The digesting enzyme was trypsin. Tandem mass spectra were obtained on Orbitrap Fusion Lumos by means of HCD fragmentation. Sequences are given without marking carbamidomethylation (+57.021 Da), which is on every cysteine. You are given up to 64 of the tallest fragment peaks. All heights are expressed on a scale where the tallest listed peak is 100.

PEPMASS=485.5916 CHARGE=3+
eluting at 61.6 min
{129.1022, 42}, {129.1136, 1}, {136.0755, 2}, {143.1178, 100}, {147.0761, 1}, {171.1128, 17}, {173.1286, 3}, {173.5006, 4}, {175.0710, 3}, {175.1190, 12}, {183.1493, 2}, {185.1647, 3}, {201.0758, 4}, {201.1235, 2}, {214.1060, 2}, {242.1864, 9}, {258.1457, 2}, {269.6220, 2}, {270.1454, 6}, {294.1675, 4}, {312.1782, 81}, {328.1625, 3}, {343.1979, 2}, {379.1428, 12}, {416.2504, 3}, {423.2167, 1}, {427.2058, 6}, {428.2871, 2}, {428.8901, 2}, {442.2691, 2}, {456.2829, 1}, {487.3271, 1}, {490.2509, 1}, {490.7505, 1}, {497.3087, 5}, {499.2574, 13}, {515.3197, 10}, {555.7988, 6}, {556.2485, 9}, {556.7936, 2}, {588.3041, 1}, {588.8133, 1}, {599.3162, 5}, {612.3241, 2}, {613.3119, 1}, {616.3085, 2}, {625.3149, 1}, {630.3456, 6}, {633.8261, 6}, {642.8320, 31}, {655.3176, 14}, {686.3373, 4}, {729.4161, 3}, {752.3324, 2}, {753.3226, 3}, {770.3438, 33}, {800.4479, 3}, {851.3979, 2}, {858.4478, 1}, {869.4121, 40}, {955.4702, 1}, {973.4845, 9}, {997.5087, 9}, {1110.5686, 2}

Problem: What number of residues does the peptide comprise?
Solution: Residues: 13.

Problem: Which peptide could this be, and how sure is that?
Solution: GISSLKVDVEDHR, 0.99

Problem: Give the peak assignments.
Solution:
129.1136 imm(R)
143.1178 a2
147.0761 internal SS-CO
171.1128 b2
173.1286 internal IS-CO
175.0710 internal SS
175.1190 y1
201.1235 internal IS
214.1060 y3²⁺
242.1864 internal LK
258.1457 b3
269.6220 y4-H2O²⁺
294.1675 y2-H2O
312.1782 y2
328.1625 y5²⁺
343.1979 internal KVD
416.2504 internal SSLK
427.2058 y3
428.2871 internal SLKV
428.8901 y11³⁺
442.2691 internal KVDV
456.2829 internal LKVD
490.2509 y8-H2O²⁺
490.7505 y8-H2O²⁺ iso1
499.2574 y8²⁺
555.7988 y9²⁺
556.2485 y4
599.3162 y10²⁺
633.8261 y11-H2O²⁺
642.8320 y11²⁺
655.3176 y5
752.3324 y6-H2O
753.3226 y6-NH3
770.3438 y6
800.4479 b8
851.3979 y7-H2O
869.4121 y7
997.5087 y8